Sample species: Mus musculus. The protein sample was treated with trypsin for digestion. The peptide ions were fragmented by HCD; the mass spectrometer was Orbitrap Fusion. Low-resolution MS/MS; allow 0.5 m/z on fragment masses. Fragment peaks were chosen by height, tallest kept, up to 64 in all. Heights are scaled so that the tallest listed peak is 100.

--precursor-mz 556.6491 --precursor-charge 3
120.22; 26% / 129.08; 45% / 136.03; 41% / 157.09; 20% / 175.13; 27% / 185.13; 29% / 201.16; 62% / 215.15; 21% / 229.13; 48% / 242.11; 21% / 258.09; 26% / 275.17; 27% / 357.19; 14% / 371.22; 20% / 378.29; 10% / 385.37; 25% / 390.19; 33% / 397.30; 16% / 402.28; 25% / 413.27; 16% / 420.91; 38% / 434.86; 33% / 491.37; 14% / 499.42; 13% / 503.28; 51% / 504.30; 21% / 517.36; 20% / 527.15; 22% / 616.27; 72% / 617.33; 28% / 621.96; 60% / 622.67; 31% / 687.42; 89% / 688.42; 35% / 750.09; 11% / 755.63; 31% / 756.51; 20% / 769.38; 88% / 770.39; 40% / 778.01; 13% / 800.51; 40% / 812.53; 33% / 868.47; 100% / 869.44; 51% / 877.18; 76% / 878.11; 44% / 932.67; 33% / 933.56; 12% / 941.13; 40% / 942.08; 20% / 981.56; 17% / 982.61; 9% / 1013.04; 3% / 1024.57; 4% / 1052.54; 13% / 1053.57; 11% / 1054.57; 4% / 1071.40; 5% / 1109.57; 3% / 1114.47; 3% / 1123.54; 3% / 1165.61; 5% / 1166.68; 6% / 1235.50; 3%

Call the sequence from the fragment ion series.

Precursor: m/z 556.6491; charge: 3+; neutral mass: 1666.925 Da.

From a start of water plus a proton (19.018), the y ions read from the C-terminal end:
y2 275.17: +256.15 = maybe K/Q + K/Q
y3 390.19: +115.02 = D
y4 503.28: +113.09 = L/I
y5 616.27: +112.99 = L/I
y6 687.42: +71.15 = A
y7 800.51: +113.09 = L/I
What is left from the last y ion to MH+: 867.42 = unidentified residues

b series, read from the N-terminus, beginning at a proton (1.007):
b2 201.16: +200.15 = perhaps A + E, or C + P, or L/I + S, or T + V (order unknown)
b3 357.19: +156.03 = R
b? 769.38: +412.19 = unidentified residues
b? 868.47: +99.09 = V
b? 981.56: +113.09 = L/I
b? 1052.54: +70.98 = A
b? 1165.61: +113.07 = L/I

The steps fix [200.15 Da]R[412.19 Da]VLALLD[256.15 Da], where a mass stands for residues that they leave open. Leu and Ile weigh the same, so both are written L.

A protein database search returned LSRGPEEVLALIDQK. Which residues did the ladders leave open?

200.15: LS, 200.116 by calculation
412.19: GPEE, 412.159 by calculation
256.15: QK, 256.154 by calculation
The peptide's calculated mass is 1666.925 Da.

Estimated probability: 99%
Ions assigned: 275.17 [y2], 390.19 [y3], 503.28 [y4], 616.27 [y5], 687.42 [y6], 800.51 [y7], 778.01 [y14^2], 201.16 [b2], 357.19 [b3], 769.38 [b7], 385.37 [b7^2], 868.47 [b8], 434.86 [b8^2], 981.56 [b9], 491.37 [b9^2], 1052.54 [b10], 527.15 [b10^2], 1165.61 [b11], 129.08 [y1-18], 258.09 [y2-17], 397.30 [b4-17], 1024.57 [a10], 504.30 [y4+i], 617.33 [y5+i], 688.42 [y6+i], 770.39 [b7+i], 869.44 [b8+i], 982.61 [b9+i]